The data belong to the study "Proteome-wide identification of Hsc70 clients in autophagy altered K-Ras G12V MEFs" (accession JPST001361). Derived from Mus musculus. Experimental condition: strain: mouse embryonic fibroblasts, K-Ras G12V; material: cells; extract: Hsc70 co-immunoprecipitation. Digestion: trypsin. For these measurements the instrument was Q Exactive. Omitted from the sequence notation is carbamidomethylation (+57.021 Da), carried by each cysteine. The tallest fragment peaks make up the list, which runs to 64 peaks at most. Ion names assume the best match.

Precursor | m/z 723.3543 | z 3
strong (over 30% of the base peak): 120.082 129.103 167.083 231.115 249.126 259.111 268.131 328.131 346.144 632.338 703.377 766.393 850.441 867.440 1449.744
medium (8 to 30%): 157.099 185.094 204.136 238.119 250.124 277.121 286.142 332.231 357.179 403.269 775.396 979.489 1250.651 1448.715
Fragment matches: 204.136 [y2 +GK] | 332.231 [y3 +K] | 403.269 [y4 +A] | 632.338 [y7 +GGD] | 703.377 [y8 +A] | 850.441 [y9 +F] | 979.489 [y10 +E] | 1250.651 [y13 +GTL] | 1448.715 [y15 +PT] | 775.396 [y16^2+ +T] | 867.440 [y18^2+ +PS] | 277.121 [b2 +EF] | 129.103 [y1-H2O] | 766.393 [y16-H2O^2+] | 259.111 [b2-H2O] | 346.144 [b3-H2O] | 249.126 [a2] | 157.099 [internal PS-CO] | 167.083 [internal PS-H2O] | 185.094 [internal PS] | 268.131 [internal PST-H2O] | 286.142 [internal PST] | 357.179 [internal APST] | 120.082 [F immonium]
Peptide: EFSAPSTPTGTLEFAGGDAKGK (confidence 0.99)
Calculated monoisotopic mass: 2167.0433 Da
Precursor error: -1.0 ppm
Intensity explained: 83%
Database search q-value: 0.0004
Organism: Mus musculus
Measured neutral mass: 2167.041 Da
Residues the ladder does not order: E1-F2, S3-A4, P5-S6, P8-T9, G10-L12, G16-D18, G21-K22